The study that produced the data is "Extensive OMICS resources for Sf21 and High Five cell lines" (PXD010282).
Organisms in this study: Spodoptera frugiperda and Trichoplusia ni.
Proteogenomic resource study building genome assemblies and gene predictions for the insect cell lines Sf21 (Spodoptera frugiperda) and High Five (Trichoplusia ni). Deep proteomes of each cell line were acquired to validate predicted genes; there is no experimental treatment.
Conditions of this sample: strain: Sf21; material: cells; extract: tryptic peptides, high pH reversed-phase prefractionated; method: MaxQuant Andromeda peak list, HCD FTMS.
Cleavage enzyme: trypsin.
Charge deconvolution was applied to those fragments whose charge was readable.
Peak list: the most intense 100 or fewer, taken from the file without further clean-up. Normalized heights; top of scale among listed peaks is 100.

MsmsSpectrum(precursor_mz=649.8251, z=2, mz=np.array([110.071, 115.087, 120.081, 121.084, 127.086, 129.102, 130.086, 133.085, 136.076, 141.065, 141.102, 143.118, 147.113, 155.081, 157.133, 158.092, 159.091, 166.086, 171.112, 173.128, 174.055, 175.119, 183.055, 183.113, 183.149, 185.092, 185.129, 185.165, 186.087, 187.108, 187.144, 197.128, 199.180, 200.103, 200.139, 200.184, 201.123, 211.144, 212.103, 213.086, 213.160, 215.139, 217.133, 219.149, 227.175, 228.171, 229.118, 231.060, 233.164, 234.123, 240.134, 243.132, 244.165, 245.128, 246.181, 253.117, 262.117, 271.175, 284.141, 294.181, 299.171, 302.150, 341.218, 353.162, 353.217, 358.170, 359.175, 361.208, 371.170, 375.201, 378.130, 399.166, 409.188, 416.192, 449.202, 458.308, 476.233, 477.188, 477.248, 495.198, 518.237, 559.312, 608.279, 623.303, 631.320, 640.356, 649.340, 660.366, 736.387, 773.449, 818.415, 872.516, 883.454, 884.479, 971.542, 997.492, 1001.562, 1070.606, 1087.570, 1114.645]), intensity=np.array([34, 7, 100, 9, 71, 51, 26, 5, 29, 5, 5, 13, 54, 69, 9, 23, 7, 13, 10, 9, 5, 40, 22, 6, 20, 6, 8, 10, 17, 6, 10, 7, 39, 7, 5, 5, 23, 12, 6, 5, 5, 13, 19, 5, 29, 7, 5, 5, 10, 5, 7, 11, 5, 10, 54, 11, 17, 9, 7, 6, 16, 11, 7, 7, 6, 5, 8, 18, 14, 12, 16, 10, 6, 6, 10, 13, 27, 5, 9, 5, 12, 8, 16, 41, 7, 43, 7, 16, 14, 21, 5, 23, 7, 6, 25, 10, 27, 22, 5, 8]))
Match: GPFNFIFN(deam)DVK, probability 99%
Modified residues: deamidation on N8; Formula: C63H87N13O17; Theoretical neutral mass: 1297.6343 Da; Precursor mass error: +1.0 ppm; Matched intensity: 40%; Backbone bonds with an ion: 9 of 10; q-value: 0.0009
Marked peaks:
y1 147.113
y2 246.181
y3 361.208
y4 476.233
y5 623.303
y6 736.387
y7 883.454
y8 997.492
b2 155.081
b3 302.150
b4 416.192
y1-H2O 129.102
y1-NH3 130.086
y2-H2O 228.171
b3-H2O 284.141
b4-NH3 399.166
a2 127.086
internal NFI 375.201
internal FN(deam)D 378.130
internal FNF 409.188
F immonium 120.081
F immonium M+1 121.084